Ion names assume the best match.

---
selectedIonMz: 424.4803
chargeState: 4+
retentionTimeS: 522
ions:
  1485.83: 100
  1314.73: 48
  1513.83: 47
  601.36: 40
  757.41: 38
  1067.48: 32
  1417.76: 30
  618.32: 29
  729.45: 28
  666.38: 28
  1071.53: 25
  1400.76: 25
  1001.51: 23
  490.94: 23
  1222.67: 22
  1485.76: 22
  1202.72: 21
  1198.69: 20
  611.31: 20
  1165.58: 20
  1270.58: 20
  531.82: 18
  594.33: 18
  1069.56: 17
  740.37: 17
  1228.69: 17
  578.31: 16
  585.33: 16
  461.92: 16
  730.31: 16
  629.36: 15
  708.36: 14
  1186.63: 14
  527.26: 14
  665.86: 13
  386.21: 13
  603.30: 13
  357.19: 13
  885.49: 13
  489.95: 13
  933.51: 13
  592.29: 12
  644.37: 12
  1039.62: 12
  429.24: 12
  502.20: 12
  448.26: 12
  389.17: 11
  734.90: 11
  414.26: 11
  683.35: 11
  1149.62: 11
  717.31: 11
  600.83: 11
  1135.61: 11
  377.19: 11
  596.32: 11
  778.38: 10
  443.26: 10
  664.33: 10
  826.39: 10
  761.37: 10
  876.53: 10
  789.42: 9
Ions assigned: 665.86 (y11(2+)); 594.33 (b5); 757.41 (b6 +Y); 885.49 (b7 +K); 443.26 (b7(2+)); 1198.69 (b10 +KGK); 1400.76 (b12 +DS); 1513.83 (b13 +L); 664.33 (y6-18); 448.26 (b4-18); 740.37 (b6-17); 1485.83 (a13)
Peptide candidates:
* HKVTQYKKGKDSLY - 98%
Formula: C77H123N21O22
Calculated monoisotopic mass: 1693.9152 Da
Mass error: -13.6 ppm
Intensity explained: 27%
Bonds covered: 7 of 13
Precursor neutral mass: 1693.892 Da
Order not shown by the fragments: H1-V3, T4-Q5, K8-K10, D11-S12

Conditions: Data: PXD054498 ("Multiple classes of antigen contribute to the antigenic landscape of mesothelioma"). The sample analysed here came from Homo sapiens. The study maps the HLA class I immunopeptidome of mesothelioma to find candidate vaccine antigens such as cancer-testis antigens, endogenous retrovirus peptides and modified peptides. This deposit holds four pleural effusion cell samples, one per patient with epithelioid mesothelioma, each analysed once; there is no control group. Conditions of this sample: material: pleural effusion cells; clinical group: epithelioid malignant pleural mesothelioma; extract: HLA class I peptides (W6/32 immunoprecipitation). No enzymatic digestion preceded the measurement of these peptides. The data come from Bruker Daltonics timsTOF series.